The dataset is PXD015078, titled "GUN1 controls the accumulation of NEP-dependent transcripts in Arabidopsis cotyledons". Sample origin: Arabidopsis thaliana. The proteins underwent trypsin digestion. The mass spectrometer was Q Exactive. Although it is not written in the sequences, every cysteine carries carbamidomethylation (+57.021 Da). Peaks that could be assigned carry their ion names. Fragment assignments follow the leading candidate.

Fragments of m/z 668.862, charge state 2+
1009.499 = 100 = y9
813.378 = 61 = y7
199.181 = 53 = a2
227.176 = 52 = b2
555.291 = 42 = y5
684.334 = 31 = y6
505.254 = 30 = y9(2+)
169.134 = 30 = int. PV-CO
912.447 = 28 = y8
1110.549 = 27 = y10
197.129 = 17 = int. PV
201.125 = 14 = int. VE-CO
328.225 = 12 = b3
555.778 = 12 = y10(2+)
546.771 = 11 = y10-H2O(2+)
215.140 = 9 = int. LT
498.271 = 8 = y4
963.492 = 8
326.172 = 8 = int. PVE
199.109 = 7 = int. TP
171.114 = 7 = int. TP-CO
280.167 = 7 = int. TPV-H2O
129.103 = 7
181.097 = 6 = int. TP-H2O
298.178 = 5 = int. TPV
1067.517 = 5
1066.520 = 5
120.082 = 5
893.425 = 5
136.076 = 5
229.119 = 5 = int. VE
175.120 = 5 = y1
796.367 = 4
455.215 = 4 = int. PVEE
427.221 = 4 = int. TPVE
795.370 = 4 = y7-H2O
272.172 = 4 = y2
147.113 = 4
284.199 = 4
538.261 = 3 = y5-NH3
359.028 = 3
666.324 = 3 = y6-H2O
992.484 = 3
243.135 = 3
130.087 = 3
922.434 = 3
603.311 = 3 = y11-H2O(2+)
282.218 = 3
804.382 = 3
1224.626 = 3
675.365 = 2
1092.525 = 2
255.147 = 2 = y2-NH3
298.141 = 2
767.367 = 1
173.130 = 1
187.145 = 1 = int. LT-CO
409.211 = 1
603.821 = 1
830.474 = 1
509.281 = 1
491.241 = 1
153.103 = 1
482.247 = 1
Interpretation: LLTPVEEGPT[+27.9949]PR
Probability: 90%
Modifications: formylation on T10 | Molecular formula: C59H97N15O20 | Intensity explained: 87% | Bond coverage: 9 of 11